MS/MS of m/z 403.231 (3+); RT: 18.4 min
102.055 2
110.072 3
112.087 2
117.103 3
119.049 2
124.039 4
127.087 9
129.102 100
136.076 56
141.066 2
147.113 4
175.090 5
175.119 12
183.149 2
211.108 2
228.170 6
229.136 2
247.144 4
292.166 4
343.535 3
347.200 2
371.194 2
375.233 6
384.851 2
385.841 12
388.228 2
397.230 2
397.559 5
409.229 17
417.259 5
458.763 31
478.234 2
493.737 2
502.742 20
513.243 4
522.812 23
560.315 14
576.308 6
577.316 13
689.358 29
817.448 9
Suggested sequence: YKVKEGQTVR 99%
Molecular formula: C53H90N16O16 | Calculated mass: 1206.6721 Da | Bonds covered: 7 of 9 | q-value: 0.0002 | From protein: pyruvate carboxylase (BN1205_032410, V4YQK1) | Protein positions: 1336-1345
Identified fragments:
immonium Y	136.076
y8++	458.763
y6	689.358
y9++	522.812
y7++	409.229
y5	560.315
y1	175.119
y7	817.448
y3	375.233
internal KV	228.170
prec-NH3+++	397.559
b2	292.166
prec-H2O+++	397.230
immonium E	102.055
immonium R-NH3	112.087

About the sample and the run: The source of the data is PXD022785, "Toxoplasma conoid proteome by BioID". The specimen is from Toxoplasma gondii RH. About 2 billion tachyzoites given 150 µM biotin for 24 h, lysed in RIPA, streptavidin magnetic bead enrichment, on-bead trypsin digestion, C18 desalting; nano-UPLC C18 30-min gradient, Q Exactive DDA top-20 HCD, positive mode. Sample conditions: strain: RH Δku80 TATi; material: tachyzoites; treatment: biotin; dose: 150 µM; time: 24 h; medium: ED1 medium in human foreskin fibroblasts; extract: streptavidin pulldown. The protease here was trypsin. Source instrument: Q Exactive.